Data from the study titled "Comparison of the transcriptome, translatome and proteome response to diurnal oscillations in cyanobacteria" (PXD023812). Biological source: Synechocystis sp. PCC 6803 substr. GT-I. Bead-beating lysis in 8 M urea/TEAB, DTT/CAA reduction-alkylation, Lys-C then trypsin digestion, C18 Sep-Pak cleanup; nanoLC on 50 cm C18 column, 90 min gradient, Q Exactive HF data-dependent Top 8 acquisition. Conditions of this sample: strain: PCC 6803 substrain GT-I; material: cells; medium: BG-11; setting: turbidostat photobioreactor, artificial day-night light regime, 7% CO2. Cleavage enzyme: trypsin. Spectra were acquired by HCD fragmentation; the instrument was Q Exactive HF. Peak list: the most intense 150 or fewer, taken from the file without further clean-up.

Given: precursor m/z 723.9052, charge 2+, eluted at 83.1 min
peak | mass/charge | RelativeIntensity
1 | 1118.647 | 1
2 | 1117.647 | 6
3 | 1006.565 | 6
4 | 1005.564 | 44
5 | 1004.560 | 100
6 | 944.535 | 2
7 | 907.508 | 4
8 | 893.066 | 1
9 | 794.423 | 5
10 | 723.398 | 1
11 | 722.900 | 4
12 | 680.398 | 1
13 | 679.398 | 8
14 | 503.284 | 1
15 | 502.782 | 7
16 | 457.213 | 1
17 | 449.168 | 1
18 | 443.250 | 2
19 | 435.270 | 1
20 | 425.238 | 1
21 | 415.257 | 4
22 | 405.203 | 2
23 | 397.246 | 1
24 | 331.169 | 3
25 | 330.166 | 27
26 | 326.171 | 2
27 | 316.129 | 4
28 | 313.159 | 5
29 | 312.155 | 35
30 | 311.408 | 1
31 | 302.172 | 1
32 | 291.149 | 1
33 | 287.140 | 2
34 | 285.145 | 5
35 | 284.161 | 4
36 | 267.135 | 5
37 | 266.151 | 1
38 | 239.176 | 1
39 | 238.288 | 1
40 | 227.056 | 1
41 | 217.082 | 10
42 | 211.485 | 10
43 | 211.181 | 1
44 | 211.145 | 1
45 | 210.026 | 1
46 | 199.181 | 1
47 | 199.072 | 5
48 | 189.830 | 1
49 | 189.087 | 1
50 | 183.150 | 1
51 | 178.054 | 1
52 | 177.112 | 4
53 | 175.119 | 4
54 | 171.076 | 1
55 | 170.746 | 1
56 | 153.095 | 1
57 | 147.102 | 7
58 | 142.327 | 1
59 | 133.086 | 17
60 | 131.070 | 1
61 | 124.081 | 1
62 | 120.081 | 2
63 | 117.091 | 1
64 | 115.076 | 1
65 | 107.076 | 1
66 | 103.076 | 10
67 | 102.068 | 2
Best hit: N(deam)TLIPLDMIFLR
Confidence: secure
Lower-ranked matches: none
PTMs: deamidation on N1
Monoisotopic mass: 1445.7952 Da
Mass error: +0.4 ppm
Explained intensity: 75%
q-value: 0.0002
Source protein: Slr1236 protein (slr1236, P73483)
Species: Synechocystis sp.
Stretches of unproven order: N1-T2, M8-I9, F10-L11
Peak annotations:
120.08  imm(F)
175.12  y1
183.15  IP-CO internal
189.09  a2
199.07  b2-H2O
211.15  IP internal
217.08  b2
302.17  a3
312.16  b3-H2O
313.16  b3-H2O 13C
326.17  PLD internal
330.17  b3
331.17  b3 13C
415.26  a4
425.24  b4-H2O
435.27  y3
443.25  b4
457.21  PLDM internal
502.78  y8(2+)
503.28  y8(2+) 13C
679.40  y5
680.40  y5 13C
794.42  y6
907.51  y7
1004.56  y8
1005.56  y8 13C
1006.57  y8 13C2
1117.65  y9
1118.65  y9 13C